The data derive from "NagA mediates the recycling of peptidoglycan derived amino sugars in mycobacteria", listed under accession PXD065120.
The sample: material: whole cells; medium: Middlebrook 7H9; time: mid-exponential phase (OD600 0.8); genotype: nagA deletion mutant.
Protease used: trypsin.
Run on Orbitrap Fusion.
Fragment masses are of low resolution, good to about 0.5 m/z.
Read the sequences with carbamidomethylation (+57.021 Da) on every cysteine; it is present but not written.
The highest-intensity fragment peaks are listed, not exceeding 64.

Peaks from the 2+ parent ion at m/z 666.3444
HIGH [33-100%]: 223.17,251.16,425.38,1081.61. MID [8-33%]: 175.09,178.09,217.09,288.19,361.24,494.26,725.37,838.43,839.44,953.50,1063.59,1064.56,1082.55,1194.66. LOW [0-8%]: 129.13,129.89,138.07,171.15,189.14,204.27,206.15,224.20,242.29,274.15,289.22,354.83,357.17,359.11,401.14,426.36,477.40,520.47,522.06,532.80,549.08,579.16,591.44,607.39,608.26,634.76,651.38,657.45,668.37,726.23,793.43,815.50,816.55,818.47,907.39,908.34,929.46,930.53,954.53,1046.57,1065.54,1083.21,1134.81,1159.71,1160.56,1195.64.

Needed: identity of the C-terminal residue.
It is arginine (R).

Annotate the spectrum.
- 175.09: y1
- 288.19: y2
- 425.38: y3
- 668.37: y5
- 725.37: y6
- 838.43: y7
- 953.50: y8
- 1081.61: y9
- 1194.66: y10
- 251.16: b2
- 494.26: b4
- 607.39: b5
- 907.39: b8
- 651.38: y5-17
- 1063.59: y9-18
- 1064.56: y9-17
- 361.24: b3-18
- 223.17: a2
- 657.45: prec-18(2+)
- 426.36: y3+i
- 726.23: y6+i
- 839.44: y7+i
- 908.34: b8+i
- 954.53: y8+i
- 1065.54: y9-17+i
- 1082.55: y9+i
- 1195.64: y10+i

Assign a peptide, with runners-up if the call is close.
HIQDIGQDHLR
Match probability: 0.99

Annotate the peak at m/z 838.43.
m/z 838.43 corresponds to y7, i.e. the last 7 residues (IGQDHLR), charge 1+.

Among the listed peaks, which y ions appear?
y1, y2, y3, y5, y6, y7, y8, y9 and y10.